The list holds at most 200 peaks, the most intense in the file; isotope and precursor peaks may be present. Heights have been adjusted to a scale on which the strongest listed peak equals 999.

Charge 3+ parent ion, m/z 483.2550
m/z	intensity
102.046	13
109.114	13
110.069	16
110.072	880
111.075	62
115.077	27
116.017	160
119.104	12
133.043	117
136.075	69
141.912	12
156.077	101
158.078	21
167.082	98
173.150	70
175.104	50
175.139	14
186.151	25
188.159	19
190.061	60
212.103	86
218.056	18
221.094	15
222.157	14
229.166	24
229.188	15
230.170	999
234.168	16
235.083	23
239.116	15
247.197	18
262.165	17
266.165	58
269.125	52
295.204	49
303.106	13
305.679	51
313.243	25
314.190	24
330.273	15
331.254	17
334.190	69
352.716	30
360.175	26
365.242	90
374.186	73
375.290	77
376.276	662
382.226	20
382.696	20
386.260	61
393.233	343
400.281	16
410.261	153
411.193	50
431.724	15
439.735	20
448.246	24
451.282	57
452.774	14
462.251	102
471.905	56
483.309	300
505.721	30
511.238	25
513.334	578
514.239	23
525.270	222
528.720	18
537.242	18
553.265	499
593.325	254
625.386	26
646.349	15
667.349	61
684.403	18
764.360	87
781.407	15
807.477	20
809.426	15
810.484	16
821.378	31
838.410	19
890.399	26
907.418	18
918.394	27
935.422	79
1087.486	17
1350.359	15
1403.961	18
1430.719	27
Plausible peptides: {"[TMT6plex]-YC[Carbamidomethyl]PNGNHK[TMT6plex]": "99%"}
Monoisotopic mass: 1446.7444 Da
Backbone bonds with an ion: 6 of 7
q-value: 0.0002
Protein's organism: Homo sapiens
Precursor neutral mass: 1446.743 Da
Order not shown by the fragments: P3-N4
Interpreted peaks: 110.07 is H immonium | 111.08 is H immonium M+1 | 133.04 is C(cam) immonium | 136.08 is Y immonium | 212.10 is int PN | 230.17 is whole tag | 269.13 is int PNG | 305.68 is y3-NH3^2 | 314.19 is y3^2 | 334.19 is y4-NH3^2 | 365.24 is a1 | 376.28 is y1 | 393.23 is b1 | 439.74 is y6-NH3^2 | 448.25 is y6^2 | 513.33 is y2 | 525.27 is a2 | 553.27 is b2 | 684.40 is y4 | 764.36 is b4 | 781.41 is y5-NH3 | 821.38 is b5 | 918.39 is b6-NH3 | 935.42 is b6

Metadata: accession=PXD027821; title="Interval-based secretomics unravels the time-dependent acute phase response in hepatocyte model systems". The sample derives from Homo sapiens. Recorded for this sample: material: secretome (cell culture supernatant). enzyme=trypsin. MS/MS acquired on Q Exactive.